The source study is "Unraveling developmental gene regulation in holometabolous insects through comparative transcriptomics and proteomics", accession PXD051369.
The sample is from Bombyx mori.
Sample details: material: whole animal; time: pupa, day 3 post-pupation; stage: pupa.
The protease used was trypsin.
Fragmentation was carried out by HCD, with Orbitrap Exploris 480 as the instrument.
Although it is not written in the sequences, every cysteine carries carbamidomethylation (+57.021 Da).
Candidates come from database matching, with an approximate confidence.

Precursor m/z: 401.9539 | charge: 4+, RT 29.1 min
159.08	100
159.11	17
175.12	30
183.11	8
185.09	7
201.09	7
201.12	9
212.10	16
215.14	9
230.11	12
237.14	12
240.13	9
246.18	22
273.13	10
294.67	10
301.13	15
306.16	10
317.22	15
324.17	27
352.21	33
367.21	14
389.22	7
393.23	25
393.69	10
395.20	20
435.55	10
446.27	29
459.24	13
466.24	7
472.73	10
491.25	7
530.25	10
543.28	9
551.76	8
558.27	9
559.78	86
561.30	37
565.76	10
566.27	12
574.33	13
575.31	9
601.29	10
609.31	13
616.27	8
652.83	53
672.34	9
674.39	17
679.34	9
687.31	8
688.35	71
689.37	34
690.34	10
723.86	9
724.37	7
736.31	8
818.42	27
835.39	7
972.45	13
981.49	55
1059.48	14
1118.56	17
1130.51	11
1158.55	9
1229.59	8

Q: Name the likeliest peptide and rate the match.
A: {"ASAASVHYEKDEAVK": "firm"}

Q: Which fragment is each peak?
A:
159.08: b2
159.11: y3^2+
201.09: internal EA
212.10: b3-H2O
230.11: b3
237.14: internal VH
246.18: y2
306.16: internal SVH-H2O
317.22: y3
324.17: internal SVH
395.20: internal ASVH
435.55: y11^3+
446.27: y4
459.24: y12^3+
491.25: y8^2+
543.28: y5-H2O
558.27: internal HYEK
559.78: y9^2+
561.30: y5
609.31: y10^2+
652.83: y11^2+
679.34: y12-H2O^2+
688.35: y12^2+
723.86: y13^2+
818.42: y7
981.49: y8
1118.56: y9

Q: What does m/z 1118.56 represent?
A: The peak at m/z 1118.56 is y9: the last 9 residues (HYEKDEAVK), charge 1+.

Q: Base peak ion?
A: That's b2 at m/z 159.08, in other words the first 2 residues (AS), charge 1+.

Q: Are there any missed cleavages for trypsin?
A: 1 in total, after K10.